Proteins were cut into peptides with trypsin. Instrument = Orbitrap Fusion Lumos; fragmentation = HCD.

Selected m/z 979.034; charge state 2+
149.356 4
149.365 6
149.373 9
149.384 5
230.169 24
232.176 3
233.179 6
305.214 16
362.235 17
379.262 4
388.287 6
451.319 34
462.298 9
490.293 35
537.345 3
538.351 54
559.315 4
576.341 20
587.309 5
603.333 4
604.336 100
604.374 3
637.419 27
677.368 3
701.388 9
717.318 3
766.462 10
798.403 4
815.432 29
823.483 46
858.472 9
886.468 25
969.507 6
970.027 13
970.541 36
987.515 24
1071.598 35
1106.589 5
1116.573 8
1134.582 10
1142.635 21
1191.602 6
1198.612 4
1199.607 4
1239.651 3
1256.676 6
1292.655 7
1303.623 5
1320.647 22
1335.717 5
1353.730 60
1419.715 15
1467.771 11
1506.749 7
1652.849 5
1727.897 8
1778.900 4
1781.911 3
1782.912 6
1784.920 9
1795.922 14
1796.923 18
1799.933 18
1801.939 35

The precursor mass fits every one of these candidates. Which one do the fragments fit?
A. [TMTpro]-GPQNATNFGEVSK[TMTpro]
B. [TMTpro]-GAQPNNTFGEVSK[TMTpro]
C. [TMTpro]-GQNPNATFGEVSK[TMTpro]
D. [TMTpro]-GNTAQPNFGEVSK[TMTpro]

Option C. Series b and y, matched ions: 15 for A, 15 for B, 24 for C and 13 for D.

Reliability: 99%
Ion assignments: 305.21 whole tag; 362.24 b1; 451.32 y1; 462.30 a2; 490.29 b2; 538.35 y2; 576.34 a3; 587.31 b3-NH3; 604.34 b3; 637.42 y3; 677.37 y10^2+; 701.39 b4; 766.46 y4; 798.40 b5-NH3; 815.43 b5; 823.48 y5; 858.47 a6; 886.47 b6; 969.51 b7-H2O; 970.03 parent-H2O^2+; 970.54 y6; 987.52 b7; 1071.60 y7; 1106.59 a8; 1116.57 b8-H2O; 1134.58 b8; 1142.64 y8; 1191.60 b9; 1239.65 y9-NH3; 1256.68 y9; 1292.66 a10; 1303.62 b10-NH3; 1320.65 b10; 1335.72 y10-H2O; 1353.73 y10; 1419.72 b11; 1467.77 y11; 1506.75 b12